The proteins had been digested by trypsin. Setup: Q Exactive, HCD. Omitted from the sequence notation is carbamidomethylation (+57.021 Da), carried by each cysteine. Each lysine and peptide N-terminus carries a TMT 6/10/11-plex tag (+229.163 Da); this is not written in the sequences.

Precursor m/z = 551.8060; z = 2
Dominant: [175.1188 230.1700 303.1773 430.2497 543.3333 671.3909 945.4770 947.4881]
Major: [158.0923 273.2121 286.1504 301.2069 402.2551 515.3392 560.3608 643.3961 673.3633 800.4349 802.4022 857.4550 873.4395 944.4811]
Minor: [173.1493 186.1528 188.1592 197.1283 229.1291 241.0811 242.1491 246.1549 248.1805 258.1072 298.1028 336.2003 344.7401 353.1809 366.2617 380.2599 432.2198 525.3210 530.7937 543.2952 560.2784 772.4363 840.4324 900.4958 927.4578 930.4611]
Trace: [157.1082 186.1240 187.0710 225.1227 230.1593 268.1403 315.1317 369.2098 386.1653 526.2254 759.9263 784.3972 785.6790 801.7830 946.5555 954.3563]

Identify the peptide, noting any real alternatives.
AELQEGAR [confident]

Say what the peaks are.
y1 175.1188; y2 246.1549; y3 303.1773; y4 432.2198; y5 560.2784; y6 673.3633; y7 802.4022; b1 301.2069; b2 430.2497; b3 543.3333; b4 671.3909; b5 800.4349; b6 857.4550; y1-H2O 157.1082; y1-NH3 158.0923; y2-NH3 229.1291; y3-NH3 286.1504; y7-H2O 784.3972; b3-H2O 525.3210; b6-NH3 840.4324; a1 273.2121; a2 402.2551; a3 515.3392; a4 643.3961; a5 772.4363; prec-NH3^2 543.2952; int. EG 187.0710; int. LQ 242.1491; int. QE 258.1072; int. QEG 315.1317; int. QEGA 386.1653; tag ion 230.1700

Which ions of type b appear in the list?
b1, b2, b3, b4, b5 and b6.

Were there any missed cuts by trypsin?
None present.

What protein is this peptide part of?
Apolipoprotein A-I (APOA1, P02647), residues 148 to 155.

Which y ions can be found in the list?
y1, y2, y3, y4, y5, y6 and y7.